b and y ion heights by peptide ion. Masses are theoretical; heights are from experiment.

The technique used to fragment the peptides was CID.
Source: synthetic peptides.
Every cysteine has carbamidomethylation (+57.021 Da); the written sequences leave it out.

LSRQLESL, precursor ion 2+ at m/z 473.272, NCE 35
201.123 (9) [b2]
219.134 (55) [y2]
243.145 (2) [b4++]
299.687 (1) [b5++]
348.177 (7) [y3]
357.224 (5) [b3]
364.208 (7) [b6++]
407.725 (56) [b7++]
416.730 (6) [y7++]
461.261 (2) [y4]
485.283 (5) [b4]
589.319 (2) [y5]
598.367 (32) [b5]
727.410 (100) [b6]
745.420 (6) [y6]
814.442 (23) [b7]
832.452 (6) [y7]

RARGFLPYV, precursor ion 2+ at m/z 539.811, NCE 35
221.138 (5) [b4++]
228.146 (5) [b2]
281.150 (34) [y2]
294.672 (20) [b5++]
351.214 (41) [b6++]
378.202 (100) [y3]
384.247 (15) [b3]
399.740 (51) [b7++]
441.268 (5) [b4]
481.272 (95) [b8++]
588.336 (10) [b5]
701.421 (32) [b6]
798.473 (2) [b7]
851.477 (5) [y7]
922.515 (15) [y8]
961.537 (2) [b8]

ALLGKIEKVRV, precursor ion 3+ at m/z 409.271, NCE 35
185.128 (26) [b2]
298.213 (3) [b3]
373.256 (3) [y3]
436.290 (3) [y7++]
464.801 (100) [y8++]
501.351 (3) [y4]
521.343 (71) [y9++]
577.885 (17) [y10++]
630.393 (3) [y5]
743.477 (3) [y6]

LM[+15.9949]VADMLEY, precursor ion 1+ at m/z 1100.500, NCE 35
360.195 (1) [b3]
431.232 (5) [b4]
546.259 (7) [b5]
677.300 (23) [b6]
741.312 (3) [y6]
790.384 (54) [b7]
840.381 (8) [y7]
919.426 (100) [b8]

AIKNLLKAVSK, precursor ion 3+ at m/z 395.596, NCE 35
147.113 (3) [y1]
157.115 (14) [b3++]
185.128 (4) [b2]
234.145 (4) [y2]
266.676 (3) [y5++]
313.223 (8) [b3]
323.218 (3) [y6++]
333.213 (3) [y3]
379.760 (2) [y7++]
404.250 (11) [y4]
426.787 (2) [b8++]
427.266 (3) [b4]
436.782 (8) [y8++]
476.321 (4) [b9++]
500.829 (100) [y9++]
519.837 (3) [b10++]
532.345 (13) [y5]
540.350 (7) [b5]
557.371 (8) [y10++]
645.429 (3) [y6]
653.434 (5) [b6]
872.556 (4) [y8]

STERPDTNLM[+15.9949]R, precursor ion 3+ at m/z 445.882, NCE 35
161.581 (6) [y2++]
175.119 (2) [y1]
189.087 (12) [b2]
237.619 (2) [b4++]
275.144 (3) [y4++]
286.145 (1) [b5++]
322.154 (10) [y2]
325.668 (5) [y5++]
343.659 (2) [b6++]
394.183 (12) [b7++]
431.708 (8) [y7++]
435.238 (4) [y3]
474.231 (4) [b4]
507.746 (7) [b9++]
509.759 (13) [y8++]
549.281 (7) [y4]
574.280 (100) [y9++]
581.264 (2) [b10++]
624.804 (10) [y10++]
650.329 (2) [y5]
686.310 (2) [b6]
787.358 (1) [b7]

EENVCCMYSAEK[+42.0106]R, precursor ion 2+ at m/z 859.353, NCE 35
259.092 (1) [b2]
345.224 (19) [y2]
373.135 (4) [b3]
472.204 (7) [b4]
474.267 (28) [y3]
545.304 (28) [y4]
623.754 (8) [y9++]
632.336 (100) [y5]
673.289 (4) [y10++]
730.310 (25) [y11++]
792.265 (3) [b6]
794.831 (4) [y12++]
795.400 (58) [y6]
923.306 (8) [b7]
926.440 (26) [y7]
1086.471 (63) [y8]
1173.401 (6) [b9]
1244.438 (9) [b10]
1246.501 (88) [y9]
1345.570 (8) [y10]
1373.481 (4) [b11]
1459.613 (3) [y11]
1543.586 (6) [b12]

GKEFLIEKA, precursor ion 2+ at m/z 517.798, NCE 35
186.124 (25) [b2]
218.150 (14) [y2]
287.184 (1) [y5++]
288.163 (1) [b5++]
315.166 (19) [b3]
344.705 (3) [b6++]
347.193 (22) [y3]
360.718 (3) [y6++]
409.226 (6) [b7++]
425.239 (20) [y7++]
460.277 (45) [y4]
462.235 (36) [b4]
473.274 (22) [b8++]
489.287 (29) [y8++]
573.361 (28) [y5]
575.319 (36) [b5]
688.403 (54) [b6]
720.429 (61) [y6]
817.445 (54) [b7]
849.472 (100) [y7]
945.540 (6) [b8]

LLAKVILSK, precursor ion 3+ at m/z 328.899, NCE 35
227.175 (13) [b2]
230.660 (1) [y4++]
234.145 (2) [y2]
280.194 (1) [y5++]
319.734 (3) [b6++]
347.229 (7) [y3]
379.760 (100) [y7++]
436.302 (28) [y8++]
460.313 (2) [y4]
525.376 (2) [b5]
559.381 (4) [y5]

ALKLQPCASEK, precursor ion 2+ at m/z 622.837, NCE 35
276.155 (2) [y2]
297.631 (2) [y5++]
313.223 (9) [b3]
363.187 (10) [y3]
406.228 (1) [b7++]
410.187 (2) [y7++]
426.307 (28) [b4]
434.225 (7) [y4]
441.747 (2) [b8++]
466.729 (2) [y8++]
485.263 (20) [b9++]
530.776 (74) [y9++]
549.784 (3) [b10++]
554.366 (49) [b5]
587.318 (15) [y10++]
594.255 (9) [y5]
691.308 (100) [y6]
811.449 (5) [b7]
819.367 (31) [y7]
882.487 (8) [b8]
932.451 (62) [y8]
969.519 (5) [b9]
1060.546 (5) [y9]
1098.561 (12) [b10]